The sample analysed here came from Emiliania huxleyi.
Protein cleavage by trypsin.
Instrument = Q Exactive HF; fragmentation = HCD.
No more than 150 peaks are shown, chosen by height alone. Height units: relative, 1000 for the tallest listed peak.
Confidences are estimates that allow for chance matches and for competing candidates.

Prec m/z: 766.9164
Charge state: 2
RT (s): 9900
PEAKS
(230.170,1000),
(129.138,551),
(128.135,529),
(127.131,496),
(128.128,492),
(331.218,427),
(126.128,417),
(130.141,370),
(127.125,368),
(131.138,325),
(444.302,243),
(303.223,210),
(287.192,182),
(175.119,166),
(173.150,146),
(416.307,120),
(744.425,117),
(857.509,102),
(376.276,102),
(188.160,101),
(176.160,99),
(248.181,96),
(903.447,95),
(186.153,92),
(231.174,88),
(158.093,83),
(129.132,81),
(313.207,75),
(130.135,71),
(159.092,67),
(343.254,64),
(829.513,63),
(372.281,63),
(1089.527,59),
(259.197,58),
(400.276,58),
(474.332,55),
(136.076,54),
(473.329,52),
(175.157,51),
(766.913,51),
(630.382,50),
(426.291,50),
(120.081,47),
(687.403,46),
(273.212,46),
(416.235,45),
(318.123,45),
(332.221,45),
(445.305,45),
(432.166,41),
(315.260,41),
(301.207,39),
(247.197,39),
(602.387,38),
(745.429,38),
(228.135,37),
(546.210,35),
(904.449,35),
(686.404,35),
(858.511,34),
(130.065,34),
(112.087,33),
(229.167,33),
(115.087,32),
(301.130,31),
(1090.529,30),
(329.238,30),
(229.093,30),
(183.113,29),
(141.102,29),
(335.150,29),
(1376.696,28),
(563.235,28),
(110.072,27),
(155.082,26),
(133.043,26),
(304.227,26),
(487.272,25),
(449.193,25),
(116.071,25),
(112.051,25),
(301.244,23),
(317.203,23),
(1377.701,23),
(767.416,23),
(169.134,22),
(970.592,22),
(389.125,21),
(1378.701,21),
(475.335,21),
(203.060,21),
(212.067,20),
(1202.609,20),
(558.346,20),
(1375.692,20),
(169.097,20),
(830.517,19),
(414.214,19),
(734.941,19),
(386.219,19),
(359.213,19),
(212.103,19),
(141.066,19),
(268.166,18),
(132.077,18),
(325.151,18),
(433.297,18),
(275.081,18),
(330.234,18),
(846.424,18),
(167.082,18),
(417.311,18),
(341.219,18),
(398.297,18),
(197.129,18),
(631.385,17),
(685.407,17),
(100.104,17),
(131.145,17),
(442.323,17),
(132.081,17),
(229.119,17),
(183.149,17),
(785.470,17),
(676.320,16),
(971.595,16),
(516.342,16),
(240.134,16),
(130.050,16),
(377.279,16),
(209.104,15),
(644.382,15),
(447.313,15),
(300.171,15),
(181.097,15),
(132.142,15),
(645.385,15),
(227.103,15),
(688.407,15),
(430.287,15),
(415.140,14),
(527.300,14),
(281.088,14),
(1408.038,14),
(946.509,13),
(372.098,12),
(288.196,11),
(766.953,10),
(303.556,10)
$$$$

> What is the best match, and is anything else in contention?
(tmt)-TLWGGLINNC(cam)R
Reliability: near certain
Next best: none close

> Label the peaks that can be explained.
112.09 imm(R-NH3), 126.13 tag reporter, 127.13 tag reporter, 127.13 tag reporter, 128.13 tag reporter, 128.14 tag reporter, 129.13 tag reporter, 129.14 tag reporter, 130.14 tag reporter, 130.14 tag reporter, 131.14 tag reporter, 131.15 tag reporter, 133.04 imm(C(cam)), 158.09 y1-NH3, 159.09 imm(W), 175.12 y1, 228.14 int GGL, 230.17 intact tag, 231.17 intact tag+i, 301.13 int WGG, 303.22 a1, 304.23 a1+i, 318.12 y2-NH3, 331.22 b1, 332.22 b1+i, 335.15 y2, 341.22 int LIN, 389.13 int NNC(cam), 414.21 int LWGG, 416.31 a2, 417.31 a2+i, 426.29 b2-H2O, 432.17 y3-NH3, 444.30 b2, 445.31 b2+i, 449.19 y3, 546.21 y4-NH3, 563.24 y4, 602.39 a3, 630.38 b3, 631.39 b3+i, 676.32 y5, 687.40 b4, 688.41 b4+i, 744.43 b5, 745.43 b5+i, 766.91 parent²⁺, 767.42 parent²⁺+i, 829.51 a6, 830.52 a6+i, 846.42 y7, 857.51 b6, 858.51 b6+i, 903.45 y8, 904.45 y8+i, 970.59 b7, 971.60 b7+i, 1089.53 y9, 1090.53 y9+i, 1202.61 y10

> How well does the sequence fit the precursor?
m/z (calc) = 766.9139; error = +3.3 ppm.

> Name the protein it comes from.
Uncharacterized protein (EHUX00137_LOCUS8362, A0A6V2N5S9), residues 295 to 305 (other genes whose proteins hold it: 5).

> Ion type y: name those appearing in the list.
y1, y2, y3, y4, y5, y7, y8, y9 and y10.